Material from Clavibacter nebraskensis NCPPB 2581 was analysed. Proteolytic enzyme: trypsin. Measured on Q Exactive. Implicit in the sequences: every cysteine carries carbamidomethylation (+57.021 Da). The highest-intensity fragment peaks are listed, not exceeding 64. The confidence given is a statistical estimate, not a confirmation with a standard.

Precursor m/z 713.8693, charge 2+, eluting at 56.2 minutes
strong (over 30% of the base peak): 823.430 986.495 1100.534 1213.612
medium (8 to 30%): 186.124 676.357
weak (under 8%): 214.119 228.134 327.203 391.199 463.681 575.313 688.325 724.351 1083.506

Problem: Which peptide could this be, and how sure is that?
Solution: NVLNYFTTLGER - almost certain

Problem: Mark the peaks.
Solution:
a2	186.124
b2	214.119
internal LN	228.134
b3	327.203
internal LNY	391.199
y5	575.313
y6	676.357
y7	823.430
y8	986.495
y9-NH3	1083.506
y9	1100.534
y10	1213.612